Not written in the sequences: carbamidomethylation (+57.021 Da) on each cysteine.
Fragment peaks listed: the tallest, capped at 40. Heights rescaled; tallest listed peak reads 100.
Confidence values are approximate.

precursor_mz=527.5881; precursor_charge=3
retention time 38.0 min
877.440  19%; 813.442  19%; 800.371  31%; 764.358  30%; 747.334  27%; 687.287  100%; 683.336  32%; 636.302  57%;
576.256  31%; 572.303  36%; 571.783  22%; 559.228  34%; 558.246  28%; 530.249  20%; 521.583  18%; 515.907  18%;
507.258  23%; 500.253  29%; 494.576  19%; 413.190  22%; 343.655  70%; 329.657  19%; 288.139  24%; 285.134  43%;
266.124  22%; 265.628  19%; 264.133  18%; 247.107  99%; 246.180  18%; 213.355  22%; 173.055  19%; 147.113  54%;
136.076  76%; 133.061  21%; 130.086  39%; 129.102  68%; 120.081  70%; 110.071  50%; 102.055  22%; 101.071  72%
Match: QYFHQLQEM[+15.9949]NVK
ID confidence: confident, 99%
Modifications: oxidation on M9
Chemical formula: C70H105N19O21S
Mass error: -1.8 ppm
Intensity explained: 77%
Protein: Leucine-rich PPR motif-containing protein, mitochondrial (Lrpprc, Q6PB66)
Residues: 605-616
Species: Mus musculus
Precursor neutral mass: 1579.742 Da
Residues whose order the peaks leave open: Q1-F3, M9-N10
Peak labels: b5-NH3 (687.287); immonium Y (136.076); a1 (101.071); immonium F (120.081); b5-H2O++ (343.655); y1-H2O (129.102); y5 (636.302); y1 (147.113); immonium H (110.071); internal FH (285.134); y1-NH3 (130.086); y5-CH4SO (572.303); b4-NH3 (559.228); b4 (576.256); b6-NH3 (800.371); y6 (764.358); b4-H2O (558.246); y6-NH3 (747.334); y4 (507.258); internal HQ (266.124); internal FHQ (413.190); immonium E (102.055); y9++ (571.783); y7 (877.440); y7-CH4SO (813.442); a2 (264.133); y2 (246.180); prec-H2O+++ (521.583)

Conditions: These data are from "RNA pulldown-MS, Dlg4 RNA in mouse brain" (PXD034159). Organism: Mus musculus. The sample: material: brain lysate; extract: RNA pulldown eluate (biotin elution). Enzyme: trypsin. Instrument = Q Exactive HF.